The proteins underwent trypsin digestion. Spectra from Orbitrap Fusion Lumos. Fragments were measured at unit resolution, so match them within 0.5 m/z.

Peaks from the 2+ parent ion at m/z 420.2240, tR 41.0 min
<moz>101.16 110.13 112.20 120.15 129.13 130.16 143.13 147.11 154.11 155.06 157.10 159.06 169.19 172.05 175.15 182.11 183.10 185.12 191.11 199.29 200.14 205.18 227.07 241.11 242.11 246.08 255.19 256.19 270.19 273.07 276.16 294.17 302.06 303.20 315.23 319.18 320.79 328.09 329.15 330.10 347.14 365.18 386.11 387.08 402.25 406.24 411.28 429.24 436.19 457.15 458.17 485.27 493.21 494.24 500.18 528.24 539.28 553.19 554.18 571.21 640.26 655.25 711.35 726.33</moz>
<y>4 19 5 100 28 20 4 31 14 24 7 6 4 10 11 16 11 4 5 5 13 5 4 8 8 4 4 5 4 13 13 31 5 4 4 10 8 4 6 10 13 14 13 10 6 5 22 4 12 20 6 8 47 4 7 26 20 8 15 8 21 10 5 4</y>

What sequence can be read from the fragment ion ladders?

With a charge of 2+, the precursor at m/z 420.2240 amounts to 838.433 Da as a neutral molecule.

y series, C-terminal end first, starting from the mass of water plus a proton (19.018):
y1 147.11: +128.09 = K/Q
y2 294.17: +147.06 = F
y3 365.18: +71.01 = A
y4 436.19: +71.01 = A
y5 493.21: +57.02 = G
y6 640.26: +147.05 = F
y7 711.35: +71.09 = A
Subtract the last y ion from the whole peptide (MH+): 128.09 = K/Q

b ions: N-terminus first, starting mass one proton (1.007):
b2 200.14: +199.13 = a gap consistent with A + K/Q
b3 347.14: +147.00 = F

Peptide match QAFGAAFK; calc. mass 838.434 Da. The ladders do not distinguish K from Q.

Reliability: 99%
Interpreted peaks: [(101.16, "a1"), (120.15, "imm(F)"), (129.13, "y1-18"), (147.11, "y1"), (172.05, "a2"), (182.11, "b2-18"), (200.14, "b2"), (276.16, "y2-18"), (294.17, "y2"), (319.18, "a3"), (320.79, "y6^2"), (329.15, "b3-18"), (330.10, "b3-17"), (347.14, "b3"), (365.18, "y3"), (386.11, "b4-18"), (411.28, "precursor-18^2"), (436.19, "y4"), (457.15, "b5-18"), (493.21, "y5"), (494.24, "y5 M+1"), (528.24, "b6-18"), (640.26, "y6"), (711.35, "y7")]